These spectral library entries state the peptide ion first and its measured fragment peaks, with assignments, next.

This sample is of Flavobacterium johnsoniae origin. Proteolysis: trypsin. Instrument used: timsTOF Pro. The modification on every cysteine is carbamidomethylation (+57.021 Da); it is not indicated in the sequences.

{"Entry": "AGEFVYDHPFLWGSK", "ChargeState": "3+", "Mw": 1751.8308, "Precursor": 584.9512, "ions": {"258.11": [206, "b3"], "334.14": 73, "358.18": 47, "364.18": 51, "377.18": [183, "a4"], "398.17": 49, "405.17": [125, "b4"], "416.15": [121, "YDH internal"], "417.73": [120, "y7^2"], "444.89": 53, "459.22": 48, "477.24": [129, "y4"], "487.23": 57, "500.25": 57, "525.23": [68, "FVYD internal"], "543.59": 44, "549.89": 50, "549.92": 47, "550.80": 62, "578.99": 51, "579.62": 46, "590.33": [84, "y5"], "599.32": 44, "662.29": 111, "737.41": 91, "748.37": [342, "y12^2"], "816.43": [111, "y7-18"], "832.39": [56, "y14-18^2"], "834.45": [409, "y7"], "971.50": [160, "y8"], "972.51": 278, "1019.49": 74, "1086.53": [425, "y9"], "1249.60": [999, "y10"], "1348.67": [986, "y11"], "1496.74": 580, "1606.77": [181, "y13-18"], "1624.78": [393, "y13"], "1681.80": [539, "y14"], "1683.80": 106}}
Est. probability: 99%

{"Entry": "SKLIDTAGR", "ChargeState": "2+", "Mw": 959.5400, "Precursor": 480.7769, "ions": {"251.10": 42, "303.18": [40, "y3"], "311.21": [155, "b3-18"], "329.22": [216, "b3"], "330.17": [29, "IDT internal"], "335.17": 41, "349.19": 38, "354.24": 34, "383.26": 54, "397.71": 42, "401.20": 32, "401.70": 36, "404.23": [170, "y4"], "408.27": 33, "419.73": 39, "420.22": 40, "425.73": 32, "442.25": 79, "453.23": 34, "468.26": 36, "472.28": 35, "482.75": 34, "503.25": 41, "519.25": [358, "y5"], "519.27": 102, "520.25": 102, "543.22": 36, "556.26": 37, "614.33": [43, "y6-18"], "615.30": [65, "y6-17"], "632.34": [916, "y6"], "638.33": 31, "745.42": [999, "y7"], "747.45": 35, "748.45": 51, "755.40": 60, "766.45": 42, "804.45": 40, "873.52": [128, "y8"], "960.56": 140}}
Est. probability: 99%